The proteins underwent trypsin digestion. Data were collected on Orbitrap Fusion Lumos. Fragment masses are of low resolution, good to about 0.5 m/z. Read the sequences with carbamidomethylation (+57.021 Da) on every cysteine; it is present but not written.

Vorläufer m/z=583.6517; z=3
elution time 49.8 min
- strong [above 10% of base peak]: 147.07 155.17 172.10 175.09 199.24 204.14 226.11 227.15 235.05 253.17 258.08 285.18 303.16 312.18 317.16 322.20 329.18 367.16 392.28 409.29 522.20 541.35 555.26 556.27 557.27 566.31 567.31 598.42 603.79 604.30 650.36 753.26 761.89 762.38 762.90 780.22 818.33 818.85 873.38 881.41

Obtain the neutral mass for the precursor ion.
Taking the proton mass 1.00728 off the m/z and then multiplying by 3 gives 1747.933 Da.

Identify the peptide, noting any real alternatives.
LISNDLRDGDKLPHR
How sure: secure, 99%

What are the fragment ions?
175.09 -> y1, 199.24 -> a2, 227.15 -> b2, 312.18 -> y2, 392.28 -> y3-NH3, 409.29 -> y3, 522.20 -> y4, 541.35 -> b10-H2O++, 604.30 -> y10++, 650.36 -> y5, 762.38 -> y13++, 818.33 -> y14++

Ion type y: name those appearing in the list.
y1, y2, y3, y4, y5, y10, y13 and y14.